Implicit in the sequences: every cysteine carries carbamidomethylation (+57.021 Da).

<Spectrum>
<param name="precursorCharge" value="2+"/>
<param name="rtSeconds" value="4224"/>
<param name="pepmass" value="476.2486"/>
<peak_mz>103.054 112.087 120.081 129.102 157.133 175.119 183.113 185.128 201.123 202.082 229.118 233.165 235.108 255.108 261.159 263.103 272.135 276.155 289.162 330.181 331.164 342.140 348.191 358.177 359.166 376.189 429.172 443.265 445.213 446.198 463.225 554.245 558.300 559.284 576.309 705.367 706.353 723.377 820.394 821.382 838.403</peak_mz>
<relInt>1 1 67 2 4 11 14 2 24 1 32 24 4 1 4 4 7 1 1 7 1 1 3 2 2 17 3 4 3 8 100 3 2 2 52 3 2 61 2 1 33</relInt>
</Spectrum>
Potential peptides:
1) LDFISSNR, probability 99%
Modifications: none; Mass error: +0.5 ppm; Share of listed intensity explained: 81%; Cleavages seen: 6 of 7; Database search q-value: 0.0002; Source protein: General secretory pathway protein D (NAMH_1263, B9L5L8); Precursor neutral mass: 950.483 Da
Fragment assignments: 175.119: y(1); 289.162: y(2); 463.225: y(4); 723.377: y(6); 838.403: y(7); 229.118: b(2); 376.189: b(3); 272.135: y(2)-NH3; 359.166: y(3)-NH3; 445.213: y(4)-H2O; 446.198: y(4)-NH3; 559.284: y(5)-NH3; 705.367: y(6)-H2O; 706.353: y(6)-NH3; 820.394: y(7)-H2O; 821.382: y(7)-NH3; 358.177: b(3)-H2O; 201.123: a(2); 348.191: a(3); 202.082: internal-SN; 233.165: internal-FI-CO; 235.108: internal-DF-CO; 261.159: internal-FI; 263.103: internal-DF; 112.087: imm. R-NH3; 120.081: imm. F

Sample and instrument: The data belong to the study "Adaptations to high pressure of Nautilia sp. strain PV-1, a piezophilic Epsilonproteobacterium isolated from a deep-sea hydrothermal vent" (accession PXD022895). Sample from Nautilia sp. PV-1. The study examines how hydrostatic pressure affects protein expression in a piezophilic, thermophilic, chemolithoautotrophic deep-sea vent bacterium. Cells were grown in a high-pressure continuous culture at high pressure (20 MPa) and low pressure, and in low-pressure batch culture, and compared by label-free spectral-counting proteomics with two biological and two technical replicates. Sample conditions: strain: PV-1; material: cells; genome: NZ_CP026530. Proteins were proteolysed with trypsin. Mass spectrometer: Q Exactive HF.